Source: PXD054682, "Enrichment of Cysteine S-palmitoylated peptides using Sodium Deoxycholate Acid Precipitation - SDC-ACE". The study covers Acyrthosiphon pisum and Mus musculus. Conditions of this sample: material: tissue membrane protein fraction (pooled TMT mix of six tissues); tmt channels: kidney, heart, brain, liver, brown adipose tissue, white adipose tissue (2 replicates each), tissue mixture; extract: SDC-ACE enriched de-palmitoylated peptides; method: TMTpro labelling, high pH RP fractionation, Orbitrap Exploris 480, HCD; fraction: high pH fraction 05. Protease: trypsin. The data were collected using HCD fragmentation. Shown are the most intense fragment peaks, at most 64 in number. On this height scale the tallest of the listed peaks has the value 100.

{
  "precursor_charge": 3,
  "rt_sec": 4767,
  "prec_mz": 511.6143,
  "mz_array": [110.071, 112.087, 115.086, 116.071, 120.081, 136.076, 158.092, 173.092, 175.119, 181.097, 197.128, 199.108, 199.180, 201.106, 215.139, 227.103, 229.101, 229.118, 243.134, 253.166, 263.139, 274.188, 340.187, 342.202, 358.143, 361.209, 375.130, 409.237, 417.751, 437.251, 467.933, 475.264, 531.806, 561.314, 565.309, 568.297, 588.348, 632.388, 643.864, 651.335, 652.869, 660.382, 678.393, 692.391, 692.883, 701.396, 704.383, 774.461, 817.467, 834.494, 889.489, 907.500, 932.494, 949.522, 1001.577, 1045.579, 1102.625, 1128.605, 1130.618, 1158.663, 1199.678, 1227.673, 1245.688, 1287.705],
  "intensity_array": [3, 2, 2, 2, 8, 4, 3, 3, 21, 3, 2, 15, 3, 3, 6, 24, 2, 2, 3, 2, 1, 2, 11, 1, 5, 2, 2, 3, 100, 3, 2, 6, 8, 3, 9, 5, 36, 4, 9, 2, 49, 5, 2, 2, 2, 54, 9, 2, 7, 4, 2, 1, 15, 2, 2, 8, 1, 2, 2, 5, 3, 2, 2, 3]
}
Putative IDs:
  MPELIDIRQYVR | firm
Chemical formula: C68H113N19O19S
Precursor mass error: +1.9 ppm
Share of listed intensity explained: 88%
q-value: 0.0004
Protein match: Long-chain-fatty-acid--CoA ligase 1 (Acsl1, P41216)
Location: 12-23
Species: Mus musculus
Measured neutral mass: 1531.821 Da
Stretches of unproven order: none
Fragment assignments: 175.119 = y1, 274.188 = y2, 437.251 = y3, 565.309 = y4, 361.209 = y5++, 834.494 = y6, 417.751 = y6++, 949.522 = y7, 475.264 = y7++, 531.806 = y8++, 588.348 = y9++, 652.869 = y10++, 701.396 = y11++, 467.933 = y11+++, 229.101 = b2, 358.143 = b3, 158.092 = y1-NH3, 704.383 = y5-NH3, 817.467 = y6-NH3, 409.237 = y6-NH3++, 932.494 = y7-NH3, 1045.579 = y8-NH3, 1158.663 = y9-NH3, 1287.705 = y10-NH3, 643.864 = y10-H2O++, 692.391 = y11-H2O++, 692.883 = y11-NH3++, 201.106 = a2, 199.108 = PE-CO internal, 215.139 = EL-CO internal, 227.103 = PE internal, 229.118 = ID internal, 243.134 = EL internal, 263.139 = YV internal, 340.187 = PEL internal, 342.202 = LID internal, 561.314 = IRQY internal, 568.297 = PELID internal, 112.087 = imm R-NH3, 136.076 = imm Y